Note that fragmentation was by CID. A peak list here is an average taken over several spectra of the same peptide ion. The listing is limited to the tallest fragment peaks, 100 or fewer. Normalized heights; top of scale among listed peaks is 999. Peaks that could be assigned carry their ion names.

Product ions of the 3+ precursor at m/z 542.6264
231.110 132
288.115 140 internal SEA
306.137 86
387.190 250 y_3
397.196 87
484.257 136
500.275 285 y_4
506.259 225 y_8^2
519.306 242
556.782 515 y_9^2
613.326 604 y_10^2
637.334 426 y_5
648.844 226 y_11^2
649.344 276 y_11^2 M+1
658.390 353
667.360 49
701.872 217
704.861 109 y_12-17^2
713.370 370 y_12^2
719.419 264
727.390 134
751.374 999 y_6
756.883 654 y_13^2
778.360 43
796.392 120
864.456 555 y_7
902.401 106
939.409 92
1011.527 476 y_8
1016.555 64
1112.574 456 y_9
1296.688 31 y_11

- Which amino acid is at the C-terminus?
  It is arginine (R).

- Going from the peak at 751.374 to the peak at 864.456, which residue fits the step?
  Here the gap is 113.082, a match for leucine or isoleucine (L/I) with its residue mass of 113.084.

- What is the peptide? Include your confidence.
  LSEAITFINHLPDR
Estimated confidence: 0.99

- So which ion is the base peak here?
  m/z 751.374 is labelled y_6, which refers to the last 6 residues (NHLPDR), charge 1+.